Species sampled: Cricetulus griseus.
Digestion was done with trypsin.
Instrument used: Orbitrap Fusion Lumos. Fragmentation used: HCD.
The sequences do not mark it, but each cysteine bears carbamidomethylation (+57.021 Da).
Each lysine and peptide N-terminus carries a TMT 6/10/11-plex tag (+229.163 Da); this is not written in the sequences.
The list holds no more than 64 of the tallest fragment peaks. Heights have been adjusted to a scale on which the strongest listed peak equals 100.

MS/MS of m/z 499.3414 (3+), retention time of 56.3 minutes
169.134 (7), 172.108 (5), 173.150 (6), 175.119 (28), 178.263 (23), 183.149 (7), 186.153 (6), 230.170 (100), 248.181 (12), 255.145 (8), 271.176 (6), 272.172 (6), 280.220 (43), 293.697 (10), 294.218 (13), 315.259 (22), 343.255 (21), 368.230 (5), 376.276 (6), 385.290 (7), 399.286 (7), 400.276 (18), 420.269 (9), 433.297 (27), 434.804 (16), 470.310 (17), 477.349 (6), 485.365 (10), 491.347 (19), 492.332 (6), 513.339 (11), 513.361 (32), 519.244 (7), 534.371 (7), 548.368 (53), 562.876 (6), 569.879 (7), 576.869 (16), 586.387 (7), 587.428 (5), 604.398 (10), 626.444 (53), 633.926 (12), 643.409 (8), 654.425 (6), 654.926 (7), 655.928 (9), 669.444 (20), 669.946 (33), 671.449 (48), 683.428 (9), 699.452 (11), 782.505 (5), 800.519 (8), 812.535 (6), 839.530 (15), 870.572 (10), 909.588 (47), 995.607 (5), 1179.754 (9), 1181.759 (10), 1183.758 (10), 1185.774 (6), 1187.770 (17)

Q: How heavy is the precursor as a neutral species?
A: Taking the proton mass 1.00728 off the m/z and then multiplying by 3 gives 1495.002 Da.

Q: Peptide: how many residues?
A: Number of residues: 9.

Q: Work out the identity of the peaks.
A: 175.12 [y1] | 230.17 [tag ion] | 271.18 [y2-NH3] | 294.22 [b1^2] | 399.29 [b3^2] | 434.80 [b4^2] | 491.35 [b5^2] | 548.37 [b6^2] | 587.43 [b1] | 699.45 [y6] | 812.54 [y7] | 909.59 [y8]

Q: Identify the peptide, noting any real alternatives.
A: KPIALNIIR 0.99